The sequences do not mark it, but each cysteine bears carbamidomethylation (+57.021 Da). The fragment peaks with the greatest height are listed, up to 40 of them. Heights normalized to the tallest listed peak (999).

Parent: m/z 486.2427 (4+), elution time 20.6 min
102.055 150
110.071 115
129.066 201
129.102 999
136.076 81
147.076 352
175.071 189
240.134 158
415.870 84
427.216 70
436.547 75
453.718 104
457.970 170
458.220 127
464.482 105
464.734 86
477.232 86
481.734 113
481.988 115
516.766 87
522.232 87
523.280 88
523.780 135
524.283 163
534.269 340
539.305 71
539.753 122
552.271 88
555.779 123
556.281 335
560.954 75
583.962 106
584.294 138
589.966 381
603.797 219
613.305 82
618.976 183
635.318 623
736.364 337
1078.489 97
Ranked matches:
1. SSSKRMNTGEKTTMRDL (confidence 90%)
Elemental formula: C76H136N26O29S2
Error: +0.5 ppm
Cleavages seen: 7 of 16
Protein's organism: Homo sapiens
Observed mass: 1940.942 Da
Assignments:
m/z 534.269: y4
m/z 635.318: y5
m/z 736.364: y6
m/z 560.954: y14^3
m/z 589.966: y15^3
m/z 618.976: y16^3
m/z 464.482: y16^4
m/z 175.071: b2
m/z 1078.489: b10
m/z 539.753: b10^2
m/z 603.797: b11^2
m/z 436.547: b12^3
m/z 147.076: a2
m/z 481.988: p-NH3^4
m/z 102.055: E immonium
m/z 464.734: y16^4 isotope

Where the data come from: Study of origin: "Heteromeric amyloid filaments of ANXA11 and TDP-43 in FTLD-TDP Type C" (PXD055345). This one is from Homo sapiens. Sample details: material: prefrontal cortex, sarkosyl-insoluble filament extract; clinical group: FTLD-TDP type C; extract: sarkosyl-insoluble, chymotrypsin digest; fraction: 3. The sample was digested using chymotrypsin. The instrument in this experiment was Q Exactive Plus; ions were fragmented by HCD.